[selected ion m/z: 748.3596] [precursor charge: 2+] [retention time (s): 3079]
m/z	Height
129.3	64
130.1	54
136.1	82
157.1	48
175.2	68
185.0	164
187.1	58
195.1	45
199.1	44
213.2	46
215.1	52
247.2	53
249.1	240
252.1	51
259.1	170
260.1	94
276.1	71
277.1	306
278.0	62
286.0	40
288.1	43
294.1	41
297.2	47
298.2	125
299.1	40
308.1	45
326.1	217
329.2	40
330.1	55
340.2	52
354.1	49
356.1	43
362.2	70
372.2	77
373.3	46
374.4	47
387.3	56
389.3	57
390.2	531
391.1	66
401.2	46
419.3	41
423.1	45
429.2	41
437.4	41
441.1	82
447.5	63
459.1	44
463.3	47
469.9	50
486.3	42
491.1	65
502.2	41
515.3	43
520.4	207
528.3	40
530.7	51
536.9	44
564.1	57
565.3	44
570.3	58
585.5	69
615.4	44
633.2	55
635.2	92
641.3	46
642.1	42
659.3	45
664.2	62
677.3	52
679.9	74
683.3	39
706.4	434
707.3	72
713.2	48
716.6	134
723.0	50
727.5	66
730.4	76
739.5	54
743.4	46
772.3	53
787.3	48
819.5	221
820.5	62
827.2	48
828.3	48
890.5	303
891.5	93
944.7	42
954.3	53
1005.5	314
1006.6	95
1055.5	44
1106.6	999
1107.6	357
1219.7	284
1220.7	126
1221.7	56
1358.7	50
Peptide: M(ox)Q(deam)ITDAIADMLTR (almost certain, 99%)
Chemical formula: C61H106N16O23S2 | Monoisotopic mass: 1494.7058 Da | Mass error: -0.8 ppm | Share of listed intensity explained: 52% | Bond coverage: 10 of 12 | Protein: Small ribosomal subunit protein uS8 (rpsH, B8I7Z3) | Residues: 1-13 | Species: Ruminiclostridium cellulolyticum | Observed mass: 1494.705 Da
Identified fragments:
175.2  y1
249.1  a2
259.1  b2-18
277.1  b2
362.2  a3
389.3  y3
390.2  b3
391.1  b3 13C
463.3  a4
520.4  y4
635.2  y5
659.3  b6-18
677.3  b6
706.4  y6
707.3  y6 13C
772.3  b7-18
819.5  y7
820.5  y7 13C
890.5  y8
891.5  y8 13C
1005.5  y9
1006.6  y9 13C
1106.6  y10
1219.7  y11
1220.7  y11 13C

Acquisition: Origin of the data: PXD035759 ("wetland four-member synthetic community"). Sample conditions: organism: Ruminiclostridium cellulolyticum + Desulfovibrio vulgaris + Methanospirillum hungatei + Methanosaeta concilii; strain: H10 + Hildenborough + JF-1 + GP6; material: cells (quad-culture cell pellet); medium: modified VM medium with 10 g/L cellulose. enzyme=trypsin. MS/MS on LTQ Orbitrap Elite, fragmentation by HCD. The fragment scans are low resolution (about ±0.5 m/z).